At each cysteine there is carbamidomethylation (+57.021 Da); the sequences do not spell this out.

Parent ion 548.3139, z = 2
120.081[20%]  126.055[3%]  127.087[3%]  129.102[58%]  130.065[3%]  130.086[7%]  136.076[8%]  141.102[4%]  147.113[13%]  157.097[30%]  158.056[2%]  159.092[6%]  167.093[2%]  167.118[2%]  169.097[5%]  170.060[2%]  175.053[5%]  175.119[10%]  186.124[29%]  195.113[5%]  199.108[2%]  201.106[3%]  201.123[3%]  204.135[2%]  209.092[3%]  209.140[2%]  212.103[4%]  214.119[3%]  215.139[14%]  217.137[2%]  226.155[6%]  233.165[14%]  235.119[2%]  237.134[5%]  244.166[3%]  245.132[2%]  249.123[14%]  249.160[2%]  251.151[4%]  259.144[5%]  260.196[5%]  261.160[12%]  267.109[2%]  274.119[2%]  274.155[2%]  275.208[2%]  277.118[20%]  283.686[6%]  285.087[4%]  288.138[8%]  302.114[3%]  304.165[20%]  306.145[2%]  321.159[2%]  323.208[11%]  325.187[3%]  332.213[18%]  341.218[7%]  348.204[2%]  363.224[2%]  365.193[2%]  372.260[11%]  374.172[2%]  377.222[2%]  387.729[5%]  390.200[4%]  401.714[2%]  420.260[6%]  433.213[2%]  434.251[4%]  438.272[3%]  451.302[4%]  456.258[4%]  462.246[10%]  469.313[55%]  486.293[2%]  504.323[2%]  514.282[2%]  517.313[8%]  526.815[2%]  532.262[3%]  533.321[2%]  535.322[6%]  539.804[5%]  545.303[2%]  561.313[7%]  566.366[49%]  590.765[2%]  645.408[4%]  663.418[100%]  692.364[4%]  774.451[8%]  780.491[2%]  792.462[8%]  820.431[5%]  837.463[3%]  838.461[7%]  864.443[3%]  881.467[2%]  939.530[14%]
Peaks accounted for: 147.113 y1, 275.208 y2, 372.260 y3, 469.313 y4, 566.366 y5, 283.686 y5++, 663.418 y6, 332.213 y6++, 792.462 y7, 939.530 y8, 157.097 b1, 304.165 b2, 433.213 b3, 130.086 y1-NH3, 451.302 y4-H2O, 774.451 y7-H2O, 387.729 y7-H2O++, 129.102 a1, 539.804 p-NH3++, 167.118 int. PP-CO, 195.113 int. PP, 226.155 int. PK, 249.123 int. FE-CO, 277.118 int. FE, 323.208 int. PPK, 374.172 int. FEP, 420.260 int. PPPK, 517.313 int. PPPPK, 120.081 immonium F
Top hit: (+43.01)-IFEPPPPKK
Confidence: 99%
Modified residues: carbamylation on the N-terminus
Chemical formula: C53H82N12O13
Monoisotopic mass: 1094.6124 Da
Intensity explained: 62%
Protein: ATP-dependent RNA helicase DHX15 (DHX15, O43143)
Organism: Homo sapiens

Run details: Taxonomy: Homo sapiens. Sample details: clinical group: histologically normal; time: adult; material: CD4+ T cells; extract: basic reversed-phase peptide fractionation; method: basic reversed-phase fractionation, LTQ Orbitrap Elite; fraction: 08. Proteolytic enzyme: trypsin. Fragmentation was carried out by HCD.